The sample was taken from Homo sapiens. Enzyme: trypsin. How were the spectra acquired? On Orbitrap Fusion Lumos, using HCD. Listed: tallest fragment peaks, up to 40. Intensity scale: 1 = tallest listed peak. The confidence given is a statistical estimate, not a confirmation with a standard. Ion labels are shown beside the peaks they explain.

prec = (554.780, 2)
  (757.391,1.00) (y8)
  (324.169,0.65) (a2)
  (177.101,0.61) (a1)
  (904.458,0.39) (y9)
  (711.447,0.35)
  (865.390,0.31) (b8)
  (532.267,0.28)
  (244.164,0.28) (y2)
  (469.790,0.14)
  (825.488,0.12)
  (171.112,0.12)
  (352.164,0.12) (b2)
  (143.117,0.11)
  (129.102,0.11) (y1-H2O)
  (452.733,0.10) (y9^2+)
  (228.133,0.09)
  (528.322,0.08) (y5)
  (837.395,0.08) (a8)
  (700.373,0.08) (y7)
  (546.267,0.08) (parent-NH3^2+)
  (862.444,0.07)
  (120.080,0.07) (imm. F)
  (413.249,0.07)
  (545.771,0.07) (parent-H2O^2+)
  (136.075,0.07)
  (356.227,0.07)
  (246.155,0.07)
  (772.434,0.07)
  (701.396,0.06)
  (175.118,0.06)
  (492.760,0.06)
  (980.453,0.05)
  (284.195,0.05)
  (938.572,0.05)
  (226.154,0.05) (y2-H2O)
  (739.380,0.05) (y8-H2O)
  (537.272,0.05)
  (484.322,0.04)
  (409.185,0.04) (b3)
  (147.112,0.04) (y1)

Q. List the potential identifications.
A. [Carbamidomethyl]-FFGGDRGAPK (confidence 85%); or another sequence or form (confidence 15%)